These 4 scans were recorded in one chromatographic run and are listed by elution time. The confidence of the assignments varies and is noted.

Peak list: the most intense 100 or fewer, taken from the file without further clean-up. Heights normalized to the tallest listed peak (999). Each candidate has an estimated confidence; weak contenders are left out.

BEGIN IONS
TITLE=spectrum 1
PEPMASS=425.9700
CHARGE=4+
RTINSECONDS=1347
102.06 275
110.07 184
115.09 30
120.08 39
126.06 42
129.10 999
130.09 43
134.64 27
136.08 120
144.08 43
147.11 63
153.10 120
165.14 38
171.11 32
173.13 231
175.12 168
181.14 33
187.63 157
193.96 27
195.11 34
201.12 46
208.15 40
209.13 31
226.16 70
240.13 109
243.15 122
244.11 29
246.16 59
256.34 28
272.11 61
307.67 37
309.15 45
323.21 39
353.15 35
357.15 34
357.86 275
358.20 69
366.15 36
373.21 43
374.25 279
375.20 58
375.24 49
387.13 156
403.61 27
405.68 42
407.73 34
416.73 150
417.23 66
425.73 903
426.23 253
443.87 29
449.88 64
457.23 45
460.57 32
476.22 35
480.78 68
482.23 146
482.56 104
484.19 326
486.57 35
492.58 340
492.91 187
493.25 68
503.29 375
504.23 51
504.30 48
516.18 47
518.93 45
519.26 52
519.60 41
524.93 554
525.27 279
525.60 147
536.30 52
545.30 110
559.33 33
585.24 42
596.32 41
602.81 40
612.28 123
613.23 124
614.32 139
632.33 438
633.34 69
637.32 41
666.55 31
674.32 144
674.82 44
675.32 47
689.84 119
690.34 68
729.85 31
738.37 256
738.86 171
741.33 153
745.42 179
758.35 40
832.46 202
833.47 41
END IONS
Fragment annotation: -
Peptide candidates: none found
Precursor neutral mass: 1699.851 Da

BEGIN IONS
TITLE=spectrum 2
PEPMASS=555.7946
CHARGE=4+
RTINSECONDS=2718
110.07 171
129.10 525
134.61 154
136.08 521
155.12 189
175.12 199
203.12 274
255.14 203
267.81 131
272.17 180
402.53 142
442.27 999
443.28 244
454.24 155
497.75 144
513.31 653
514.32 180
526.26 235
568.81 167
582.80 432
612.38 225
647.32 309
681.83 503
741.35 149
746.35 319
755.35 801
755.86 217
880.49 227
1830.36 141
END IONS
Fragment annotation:
  175.12 y1
  272.17 y2
  442.27 y4
  513.31 y5
  612.38 y6
  497.75 b8^2
  526.26 b9^2
  582.80 b10^2
  647.32 b11^2
  755.35 b13^2
  255.14 y2-NH3
  681.83 b12-H2O^2
  746.35 b13-H2O^2
  110.07 imm(H)
  443.28 y4 M+1
  514.32 y5 M+1
  755.86 b13^2 M+1
Peptide candidates:
* ILR(+14.02)GQDHC(+57.02)GIESEVVAGIPR: 45%
* ILRGQD(+14.02)HC(+57.02)GIESEVVAGIPR: 40%
Localization is not certain.
Precursor neutral mass: 2219.149 Da

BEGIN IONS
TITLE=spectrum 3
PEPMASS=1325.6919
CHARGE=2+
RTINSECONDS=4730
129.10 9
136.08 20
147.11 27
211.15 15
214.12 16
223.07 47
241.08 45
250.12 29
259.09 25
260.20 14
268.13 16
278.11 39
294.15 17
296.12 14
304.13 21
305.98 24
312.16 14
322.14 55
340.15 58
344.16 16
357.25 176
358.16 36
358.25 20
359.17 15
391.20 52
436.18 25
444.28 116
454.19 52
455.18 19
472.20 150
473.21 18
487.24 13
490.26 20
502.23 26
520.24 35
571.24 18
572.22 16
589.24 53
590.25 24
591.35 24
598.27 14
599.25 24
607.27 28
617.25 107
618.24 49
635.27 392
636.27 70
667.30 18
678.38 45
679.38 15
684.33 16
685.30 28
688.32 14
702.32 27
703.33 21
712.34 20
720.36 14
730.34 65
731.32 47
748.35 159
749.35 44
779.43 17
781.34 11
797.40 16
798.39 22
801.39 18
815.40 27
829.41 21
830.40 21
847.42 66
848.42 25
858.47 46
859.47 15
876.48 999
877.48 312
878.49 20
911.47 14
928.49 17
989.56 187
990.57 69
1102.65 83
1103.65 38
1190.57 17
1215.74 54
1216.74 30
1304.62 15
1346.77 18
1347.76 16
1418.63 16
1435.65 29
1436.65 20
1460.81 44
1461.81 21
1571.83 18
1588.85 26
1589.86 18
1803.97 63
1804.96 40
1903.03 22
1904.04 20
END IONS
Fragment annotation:
  147.11 y1
  260.20 y2
  357.25 y3
  444.28 y4
  591.35 y5
  678.38 y6
  779.43 y7
  876.48 y8
  989.56 y9
  1102.65 y10
  1215.74 y11
  1346.77 y12
  1460.81 y13
  1803.97 y16
  1903.03 y17
  259.09 b2
  358.16 b3
  472.20 b4
  635.27 b5
  748.35 b6
  847.42 b7
  1190.57 b10
  1304.62 b11
  1435.65 b12
  129.10 y1-H2O
  858.47 y8-H2O
  1571.83 y14-NH3
  241.08 b2-H2O
  340.15 b3-H2O
  454.19 b4-H2O
  617.25 b5-H2O
  618.24 b5-NH3
  730.34 b6-H2O
  731.32 b6-NH3
  829.41 b7-H2O
  830.40 b7-NH3
  1418.63 b12-NH3
  607.27 a5
  720.36 a6
  211.15 internal IP
  214.12 internal VN
  250.12 internal NY-CO
  278.11 internal NY
  304.13 internal SFS-H2O
  322.14 internal SFS
  344.16 internal SQQ
  359.17 internal NML
  391.20 internal NYL
  490.26 internal VNYL
  520.24 internal PTSFS
  136.08 imm(Y)
  358.25 y3 M+1
  473.21 b4 M+1
  636.27 b5 M+1
  679.38 y6 M+1
  749.35 b6 M+1
  848.42 b7 M+1
  859.47 y8-H2O M+1
  877.48 y8 M+1
  878.49 y8 M+2
  990.57 y9 M+1
  1103.65 y10 M+1
  1216.74 y11 M+1
  1436.65 b12 M+1
  1461.81 y13 M+1
  1804.96 y16 M+1
  1904.04 y17 M+1
Peptide candidates:
* (+42.01)-ESVNYLVSQQNMLLIPTSFSPLK: 85%
Calculated monoisotopic mass: 2649.3724 Da
Precursor mass error: -1.2 ppm
Precursor neutral mass: 2649.369 Da
Residues whose order the peaks leave open: E1-S2, S8-Q10

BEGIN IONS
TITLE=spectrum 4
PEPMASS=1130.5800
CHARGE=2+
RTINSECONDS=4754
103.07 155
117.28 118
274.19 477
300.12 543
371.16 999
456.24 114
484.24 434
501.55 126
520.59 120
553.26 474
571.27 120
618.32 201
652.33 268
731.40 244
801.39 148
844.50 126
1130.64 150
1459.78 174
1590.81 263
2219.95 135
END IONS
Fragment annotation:
  274.19 y2
  618.32 y5
  731.40 y6
  844.50 y7
  1459.78 y13
  1590.81 y14
  300.12 b3
  371.16 b4
  484.24 b5
  571.27 b6
  801.39 b8
  553.26 b6-H2O
  652.33 b7-H2O
  456.24 a5
Peptide candidates:
* (+26.02)-TGDAISVMSEVAQTLLTQDVR: 90%
Calculated monoisotopic mass: 2259.1417 Da
Precursor mass error: +1.7 ppm
Precursor neutral mass: 2259.145 Da
Residues whose order the peaks leave open: T1-D3, S9-T14, T17-D19, V20-R21

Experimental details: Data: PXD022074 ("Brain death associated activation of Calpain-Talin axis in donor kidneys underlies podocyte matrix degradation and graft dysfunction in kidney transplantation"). The sample was obtained from Homo sapiens. Conditions of this sample: run type: fraction series; material: kidney cortex biopsy, pooled; fraction: gel slice 19. Digestion: trypsin. MS instrument: Q Exactive HF.